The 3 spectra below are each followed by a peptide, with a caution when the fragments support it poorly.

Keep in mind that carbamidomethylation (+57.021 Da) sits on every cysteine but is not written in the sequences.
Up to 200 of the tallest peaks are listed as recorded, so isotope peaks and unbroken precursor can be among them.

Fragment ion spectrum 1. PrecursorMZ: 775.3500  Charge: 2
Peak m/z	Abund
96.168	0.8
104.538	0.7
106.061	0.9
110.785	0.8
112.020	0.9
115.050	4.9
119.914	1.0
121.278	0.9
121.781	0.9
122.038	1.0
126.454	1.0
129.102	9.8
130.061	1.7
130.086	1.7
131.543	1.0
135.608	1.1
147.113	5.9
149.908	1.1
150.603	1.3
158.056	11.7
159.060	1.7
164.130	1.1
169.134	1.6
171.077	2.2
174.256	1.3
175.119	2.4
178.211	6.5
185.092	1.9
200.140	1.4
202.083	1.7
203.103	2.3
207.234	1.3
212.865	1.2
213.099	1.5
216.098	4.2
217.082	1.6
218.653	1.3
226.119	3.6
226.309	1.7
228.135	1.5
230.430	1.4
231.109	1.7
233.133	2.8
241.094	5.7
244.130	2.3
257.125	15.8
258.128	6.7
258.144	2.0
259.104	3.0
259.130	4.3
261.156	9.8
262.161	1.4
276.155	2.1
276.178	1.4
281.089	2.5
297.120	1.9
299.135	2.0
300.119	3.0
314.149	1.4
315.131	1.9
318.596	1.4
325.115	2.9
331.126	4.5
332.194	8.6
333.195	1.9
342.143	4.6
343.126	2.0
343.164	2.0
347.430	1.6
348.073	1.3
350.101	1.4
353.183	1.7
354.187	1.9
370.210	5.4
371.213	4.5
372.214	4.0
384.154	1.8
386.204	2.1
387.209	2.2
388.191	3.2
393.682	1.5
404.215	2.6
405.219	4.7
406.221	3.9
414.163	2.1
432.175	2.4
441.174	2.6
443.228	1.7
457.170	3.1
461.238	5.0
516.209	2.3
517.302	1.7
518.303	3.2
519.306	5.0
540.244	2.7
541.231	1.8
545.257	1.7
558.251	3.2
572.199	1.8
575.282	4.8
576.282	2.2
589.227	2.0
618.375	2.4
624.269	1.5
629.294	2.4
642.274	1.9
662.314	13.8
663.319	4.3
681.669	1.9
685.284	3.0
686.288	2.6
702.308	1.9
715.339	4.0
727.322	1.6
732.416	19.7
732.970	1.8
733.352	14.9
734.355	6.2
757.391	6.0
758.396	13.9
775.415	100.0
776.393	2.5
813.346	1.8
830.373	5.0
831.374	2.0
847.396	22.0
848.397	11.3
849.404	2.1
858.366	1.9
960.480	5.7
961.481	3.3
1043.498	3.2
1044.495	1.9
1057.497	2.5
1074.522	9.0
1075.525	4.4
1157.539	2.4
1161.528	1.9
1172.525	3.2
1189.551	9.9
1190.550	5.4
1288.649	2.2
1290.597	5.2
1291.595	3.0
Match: no confident match

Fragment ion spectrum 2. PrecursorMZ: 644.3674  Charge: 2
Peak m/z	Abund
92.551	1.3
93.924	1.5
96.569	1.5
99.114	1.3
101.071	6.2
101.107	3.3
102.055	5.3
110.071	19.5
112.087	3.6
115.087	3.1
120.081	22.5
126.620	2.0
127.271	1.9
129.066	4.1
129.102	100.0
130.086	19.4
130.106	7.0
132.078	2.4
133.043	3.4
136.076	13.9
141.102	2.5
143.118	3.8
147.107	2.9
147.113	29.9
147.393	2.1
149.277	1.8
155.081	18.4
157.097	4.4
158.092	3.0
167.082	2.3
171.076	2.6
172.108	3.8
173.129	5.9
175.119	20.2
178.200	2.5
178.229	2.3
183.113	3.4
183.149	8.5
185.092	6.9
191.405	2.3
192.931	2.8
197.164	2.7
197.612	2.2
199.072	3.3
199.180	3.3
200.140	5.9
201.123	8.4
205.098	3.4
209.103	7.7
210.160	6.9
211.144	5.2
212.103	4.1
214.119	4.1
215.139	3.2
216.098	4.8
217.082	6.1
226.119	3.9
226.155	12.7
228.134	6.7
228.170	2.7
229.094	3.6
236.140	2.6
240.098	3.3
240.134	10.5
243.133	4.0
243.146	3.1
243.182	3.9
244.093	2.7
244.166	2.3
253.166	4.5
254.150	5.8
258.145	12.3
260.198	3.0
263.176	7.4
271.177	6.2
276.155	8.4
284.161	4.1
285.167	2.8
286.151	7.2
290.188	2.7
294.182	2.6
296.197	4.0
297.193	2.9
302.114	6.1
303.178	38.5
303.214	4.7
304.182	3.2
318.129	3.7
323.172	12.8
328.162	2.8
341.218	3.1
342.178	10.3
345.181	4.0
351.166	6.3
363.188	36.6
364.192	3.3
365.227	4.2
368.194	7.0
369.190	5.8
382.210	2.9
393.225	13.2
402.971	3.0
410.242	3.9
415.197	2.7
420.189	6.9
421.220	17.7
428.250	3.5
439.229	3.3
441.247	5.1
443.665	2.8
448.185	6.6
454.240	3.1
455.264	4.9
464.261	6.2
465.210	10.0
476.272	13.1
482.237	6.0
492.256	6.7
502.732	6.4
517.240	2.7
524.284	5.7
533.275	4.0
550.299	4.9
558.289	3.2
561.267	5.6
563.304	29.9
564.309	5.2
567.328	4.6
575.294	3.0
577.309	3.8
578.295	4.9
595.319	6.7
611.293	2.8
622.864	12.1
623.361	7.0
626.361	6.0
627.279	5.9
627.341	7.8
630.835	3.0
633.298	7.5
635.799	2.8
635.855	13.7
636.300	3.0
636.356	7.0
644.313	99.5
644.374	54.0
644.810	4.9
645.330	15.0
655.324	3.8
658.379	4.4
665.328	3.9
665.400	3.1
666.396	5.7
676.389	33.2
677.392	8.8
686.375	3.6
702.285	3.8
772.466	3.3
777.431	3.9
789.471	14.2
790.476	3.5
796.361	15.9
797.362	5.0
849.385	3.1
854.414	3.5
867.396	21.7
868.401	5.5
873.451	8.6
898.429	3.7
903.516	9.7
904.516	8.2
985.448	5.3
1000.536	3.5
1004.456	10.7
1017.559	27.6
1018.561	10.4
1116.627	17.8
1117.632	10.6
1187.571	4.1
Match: unidentified

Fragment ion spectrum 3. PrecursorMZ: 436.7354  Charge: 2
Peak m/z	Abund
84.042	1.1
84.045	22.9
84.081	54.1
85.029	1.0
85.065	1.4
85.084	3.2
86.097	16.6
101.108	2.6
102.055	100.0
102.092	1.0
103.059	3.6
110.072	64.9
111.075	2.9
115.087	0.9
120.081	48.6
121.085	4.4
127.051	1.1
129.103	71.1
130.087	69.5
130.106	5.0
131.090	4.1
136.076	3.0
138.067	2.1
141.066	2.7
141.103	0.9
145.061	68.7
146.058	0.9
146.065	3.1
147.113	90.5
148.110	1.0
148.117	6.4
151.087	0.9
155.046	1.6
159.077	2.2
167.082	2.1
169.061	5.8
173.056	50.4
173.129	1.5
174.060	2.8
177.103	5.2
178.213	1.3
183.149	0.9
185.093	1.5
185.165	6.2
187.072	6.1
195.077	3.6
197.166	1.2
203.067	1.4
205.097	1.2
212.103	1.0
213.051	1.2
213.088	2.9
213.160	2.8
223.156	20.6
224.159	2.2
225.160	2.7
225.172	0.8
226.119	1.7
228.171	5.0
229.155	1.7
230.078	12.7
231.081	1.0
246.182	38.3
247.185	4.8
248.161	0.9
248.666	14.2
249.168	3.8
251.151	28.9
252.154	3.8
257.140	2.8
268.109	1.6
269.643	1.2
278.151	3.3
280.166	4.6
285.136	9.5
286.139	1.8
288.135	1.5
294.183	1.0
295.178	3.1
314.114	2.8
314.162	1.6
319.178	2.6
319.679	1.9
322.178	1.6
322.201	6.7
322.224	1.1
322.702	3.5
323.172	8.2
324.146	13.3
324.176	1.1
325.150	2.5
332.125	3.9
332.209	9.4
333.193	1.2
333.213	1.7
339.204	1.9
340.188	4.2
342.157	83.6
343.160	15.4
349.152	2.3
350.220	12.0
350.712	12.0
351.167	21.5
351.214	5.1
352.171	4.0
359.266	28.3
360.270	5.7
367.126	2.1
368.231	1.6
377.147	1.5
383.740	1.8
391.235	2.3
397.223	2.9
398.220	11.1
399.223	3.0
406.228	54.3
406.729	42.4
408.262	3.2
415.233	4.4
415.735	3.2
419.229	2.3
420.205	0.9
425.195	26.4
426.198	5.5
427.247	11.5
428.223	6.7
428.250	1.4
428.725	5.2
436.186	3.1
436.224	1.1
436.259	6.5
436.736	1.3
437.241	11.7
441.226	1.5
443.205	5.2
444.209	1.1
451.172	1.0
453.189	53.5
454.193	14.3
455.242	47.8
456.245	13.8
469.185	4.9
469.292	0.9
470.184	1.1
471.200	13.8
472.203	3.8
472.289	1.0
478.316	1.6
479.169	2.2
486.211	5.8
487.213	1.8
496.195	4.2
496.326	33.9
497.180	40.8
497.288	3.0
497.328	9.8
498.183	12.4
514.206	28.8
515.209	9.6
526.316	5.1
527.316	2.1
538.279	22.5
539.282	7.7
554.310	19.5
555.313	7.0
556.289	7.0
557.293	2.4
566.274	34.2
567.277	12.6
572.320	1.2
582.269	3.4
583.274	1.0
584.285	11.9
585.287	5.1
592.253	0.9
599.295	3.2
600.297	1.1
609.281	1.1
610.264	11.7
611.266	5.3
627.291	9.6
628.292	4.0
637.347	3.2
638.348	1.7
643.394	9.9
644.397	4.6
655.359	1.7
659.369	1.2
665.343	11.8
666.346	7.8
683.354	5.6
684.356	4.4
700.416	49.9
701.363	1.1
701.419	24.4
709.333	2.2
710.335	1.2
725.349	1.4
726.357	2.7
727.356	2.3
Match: [Acetyl]-EGFHIVK via the M+1 peak
Chance of being right: 0.90
Mods: acetylation on the N-terminus | Residues the ladder does not order: none
Labelled peaks:
mz,ion
84.05,imm E-H2O
84.08,imm K-NH3
85.08,imm K-NH3 M+1
86.10,imm L/I
101.11,imm K
102.06,imm E
103.06,imm E M+1
110.07,imm H
111.08,imm H M+1
120.08,imm F
121.09,imm F M+1
129.10,y1-H2O+
130.09,y1-NH3+
130.11,y1-H2O+ M+1
131.09,y1-NH3+ M+1
147.11,y1+
148.12,y1+ M+1
228.17,y2-H2O+
229.16,y2-NH3+
246.18,y2+
247.19,y2+ M+1
248.67,y4++
249.17,y4++ M+1
322.20,y5++
322.70,y5++ M+1
342.16,GFH internal
343.16,GFH internal M+1
350.22,HIV internal
350.71,y6++
351.21,y6++ M+1
359.27,y3+
360.27,y3+ M+1
398.22,FHI internal
399.22,FHI internal M+1
455.24,GFHI internal
456.25,GFHI internal M+1
478.32,y4-H2O+
496.33,y4+
497.29,FHIV internal
497.33,y4+ M+1
643.39,y5+
644.40,y5+ M+1
700.42,y6+
701.42,y6+ M+1

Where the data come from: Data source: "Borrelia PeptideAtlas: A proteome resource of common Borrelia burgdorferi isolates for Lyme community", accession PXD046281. This one is from Borreliella burgdorferi.